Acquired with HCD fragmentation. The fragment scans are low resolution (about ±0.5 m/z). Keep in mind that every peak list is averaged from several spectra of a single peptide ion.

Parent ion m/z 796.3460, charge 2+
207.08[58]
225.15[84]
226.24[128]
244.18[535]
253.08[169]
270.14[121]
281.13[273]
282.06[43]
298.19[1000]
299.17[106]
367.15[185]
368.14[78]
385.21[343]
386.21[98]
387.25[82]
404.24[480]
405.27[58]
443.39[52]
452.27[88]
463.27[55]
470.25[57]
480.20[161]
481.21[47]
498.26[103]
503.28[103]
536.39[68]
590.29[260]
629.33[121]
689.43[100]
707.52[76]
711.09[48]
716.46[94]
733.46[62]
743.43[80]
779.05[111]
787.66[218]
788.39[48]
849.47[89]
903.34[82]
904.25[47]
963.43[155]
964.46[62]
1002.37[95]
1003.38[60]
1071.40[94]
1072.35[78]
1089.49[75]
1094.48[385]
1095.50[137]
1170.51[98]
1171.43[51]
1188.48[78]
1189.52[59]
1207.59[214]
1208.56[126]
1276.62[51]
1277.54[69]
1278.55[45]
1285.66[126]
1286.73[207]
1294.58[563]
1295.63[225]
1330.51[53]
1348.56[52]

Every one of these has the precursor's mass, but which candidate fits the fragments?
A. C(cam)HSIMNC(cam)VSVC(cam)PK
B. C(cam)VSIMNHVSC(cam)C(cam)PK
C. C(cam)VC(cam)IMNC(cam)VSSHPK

A, that is, C(cam)HSIMNC(cam)VSVC(cam)PK.

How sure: 0.99
Peak labels: y2-18 = 226.24, y2 = 244.18, a2 = 270.14, b2-17 = 281.13, b2 = 298.19, b3-18 = 367.15, b3 = 385.21, y3 = 404.24, y3 iso1 = 405.27, b7^2 = 452.27, a4 = 470.25, b4-18 = 480.20, b4 = 498.26, y4 = 503.28, y5 = 590.29, b5 = 629.33, y6 = 689.43, y12-18^2 = 707.52, y12^2 = 716.46, b6 = 743.43, precursor-18^2 = 787.66, y7 = 849.47, b7 = 903.34, b7 iso1 = 904.25, y8 = 963.43, y8 iso1 = 964.46, b8 = 1002.37, b8 iso1 = 1003.38, b9-18 = 1071.40, b9 = 1089.49, y9 = 1094.48, y9 iso1 = 1095.50, b10-18 = 1170.51, b10 = 1188.48, y10 = 1207.59, y10 iso1 = 1208.56, y11-18 = 1276.62, y11-17 = 1277.54, y11-17 iso1 = 1278.55, y11 = 1294.58, y11 iso1 = 1295.63, b11-18 = 1330.51, b11 = 1348.56